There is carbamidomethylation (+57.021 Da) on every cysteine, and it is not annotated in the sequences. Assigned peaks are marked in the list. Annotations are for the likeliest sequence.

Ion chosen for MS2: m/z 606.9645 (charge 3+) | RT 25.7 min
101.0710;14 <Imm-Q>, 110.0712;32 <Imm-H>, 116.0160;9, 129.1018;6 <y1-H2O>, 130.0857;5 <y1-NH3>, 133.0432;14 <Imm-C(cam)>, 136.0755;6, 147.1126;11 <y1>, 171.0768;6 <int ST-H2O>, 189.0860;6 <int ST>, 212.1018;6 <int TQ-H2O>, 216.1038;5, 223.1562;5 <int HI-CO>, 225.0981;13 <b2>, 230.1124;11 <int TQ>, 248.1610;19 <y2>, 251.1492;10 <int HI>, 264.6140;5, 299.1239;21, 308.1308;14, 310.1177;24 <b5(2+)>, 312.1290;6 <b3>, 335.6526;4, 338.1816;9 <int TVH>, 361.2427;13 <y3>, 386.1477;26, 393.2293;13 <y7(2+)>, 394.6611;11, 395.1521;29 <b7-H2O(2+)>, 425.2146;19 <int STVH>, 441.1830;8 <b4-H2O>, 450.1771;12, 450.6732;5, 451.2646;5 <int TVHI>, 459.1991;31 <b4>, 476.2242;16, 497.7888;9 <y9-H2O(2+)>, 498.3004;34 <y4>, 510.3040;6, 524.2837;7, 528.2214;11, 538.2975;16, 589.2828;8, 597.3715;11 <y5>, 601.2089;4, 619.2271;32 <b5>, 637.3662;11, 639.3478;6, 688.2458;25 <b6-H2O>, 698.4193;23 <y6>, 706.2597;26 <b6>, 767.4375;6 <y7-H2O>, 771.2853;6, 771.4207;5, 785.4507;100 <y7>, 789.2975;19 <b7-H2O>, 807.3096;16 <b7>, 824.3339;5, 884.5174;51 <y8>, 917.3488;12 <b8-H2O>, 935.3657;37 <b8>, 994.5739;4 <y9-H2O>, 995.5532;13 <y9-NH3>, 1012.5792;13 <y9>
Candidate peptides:
#1 HSSFCSTQVSTVHITK	0.99
Modified residues: only the fixed ones
Calculated monoisotopic mass: 1817.8730 Da
Precursor mass error: -0.7 ppm
Share of listed intensity explained: 77%
Neutral mass: 1817.872 Da
Order not shown by the fragments: H1-S2

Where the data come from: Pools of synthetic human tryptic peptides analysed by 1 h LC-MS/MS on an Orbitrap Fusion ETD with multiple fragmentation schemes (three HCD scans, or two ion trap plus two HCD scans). The sample: run type: standard. Which fragmentation method? HCD. Sample: chemically synthesised peptides.